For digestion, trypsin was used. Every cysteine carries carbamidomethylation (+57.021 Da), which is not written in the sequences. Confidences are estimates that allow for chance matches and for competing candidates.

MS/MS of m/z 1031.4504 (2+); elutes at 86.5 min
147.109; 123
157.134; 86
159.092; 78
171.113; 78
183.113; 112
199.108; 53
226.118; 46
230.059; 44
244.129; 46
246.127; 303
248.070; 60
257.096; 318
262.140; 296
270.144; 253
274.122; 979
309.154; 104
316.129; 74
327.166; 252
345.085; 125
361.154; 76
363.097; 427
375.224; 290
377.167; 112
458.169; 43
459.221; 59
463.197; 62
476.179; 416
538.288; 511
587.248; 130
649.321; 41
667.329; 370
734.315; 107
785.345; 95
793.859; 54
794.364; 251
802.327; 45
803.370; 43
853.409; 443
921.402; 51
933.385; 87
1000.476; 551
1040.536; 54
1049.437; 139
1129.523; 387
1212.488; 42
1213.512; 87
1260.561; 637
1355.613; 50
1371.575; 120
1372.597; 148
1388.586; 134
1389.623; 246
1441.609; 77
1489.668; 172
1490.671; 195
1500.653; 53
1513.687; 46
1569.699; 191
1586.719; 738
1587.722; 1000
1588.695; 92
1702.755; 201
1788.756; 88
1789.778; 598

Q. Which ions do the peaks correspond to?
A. y(2) at 262.140 | y(3) at 375.224 | y(4) at 538.288 | y(5) at 667.329 | y(6) at 853.409 | y(7) at 1000.476 | y(8) at 1129.523 | y(9) at 1260.561 | y(11) at 1489.668 | y(12) at 1586.719 | y(12) 2+ at 793.859 | b(2) at 274.122 | b(3) at 361.154 | b(4) at 476.179 | b(8) at 933.385 | y(2)-H2O at 244.129 | y(5)-H2O at 649.321 | y(12)-NH3 at 1569.699 | y(12)-NH3 2+ at 785.345 | b(4)-H2O at 458.169 | a(2) at 246.127 | int PT-CO at 171.113 | int PT at 199.108 | int CS-H2O at 230.059 | int CS at 248.070 | int PTQ-H2O at 309.154 | int WE at 316.129 | int PTQ at 327.166 | int CSD-H2O at 345.085 | int CSD at 363.097 | int EFW at 463.197 | int PTQME at 587.248 | int PTQMEF at 734.315 | immonium W at 159.092 | y(11) 13C at 1490.671 | y(12) 13C at 1587.722

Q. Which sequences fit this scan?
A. LCSDPTQMEFWEYLDK
Estimated confidence: firm, 99%

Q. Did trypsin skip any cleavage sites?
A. Zero missed sites.

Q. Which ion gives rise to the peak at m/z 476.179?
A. The ion at m/z 476.179 is b(4), corresponding to the first 4 residues (LCSD), charge 1+.

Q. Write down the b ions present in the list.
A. b2, b3, b4 and b8.